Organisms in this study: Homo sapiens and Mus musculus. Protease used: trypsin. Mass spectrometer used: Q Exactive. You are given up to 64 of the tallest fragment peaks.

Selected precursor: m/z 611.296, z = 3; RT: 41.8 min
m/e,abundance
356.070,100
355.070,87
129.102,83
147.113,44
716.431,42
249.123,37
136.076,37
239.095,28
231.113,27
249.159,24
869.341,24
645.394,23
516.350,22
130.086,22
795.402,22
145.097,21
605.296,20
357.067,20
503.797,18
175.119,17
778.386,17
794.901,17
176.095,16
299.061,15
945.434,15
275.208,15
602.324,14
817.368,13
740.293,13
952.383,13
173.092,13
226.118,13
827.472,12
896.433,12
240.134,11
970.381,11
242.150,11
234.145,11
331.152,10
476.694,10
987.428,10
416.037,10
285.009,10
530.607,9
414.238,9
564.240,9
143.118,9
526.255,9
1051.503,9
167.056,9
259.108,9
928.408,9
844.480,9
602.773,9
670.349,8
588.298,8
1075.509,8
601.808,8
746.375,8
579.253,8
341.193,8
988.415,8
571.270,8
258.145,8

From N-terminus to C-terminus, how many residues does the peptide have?
Length: 15 residues.

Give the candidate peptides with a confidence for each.
- EFTDHQETQAELQKK	confident

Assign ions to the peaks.
| m/z | ion |
|---|---|
| 129.102 | y1-H2O |
| 130.086 | y1-NH3 |
| 147.113 | y1 |
| 249.123 | a2 |
| 259.108 | b2-H2O |
| 275.208 | y2 |
| 414.238 | y7-NH3 2+ |
| 516.350 | y4 |
| 605.296 | parent-H2O 3+ |
| 645.394 | y5 |
| 670.349 | y11 2+ |
| 716.431 | y6 |
| 740.293 | b6-H2O |
| 778.386 | y13 2+ |
| 827.472 | y7-NH3 |
| 844.480 | y7 |
| 869.341 | b7-H2O |
| 970.381 | b8-H2O |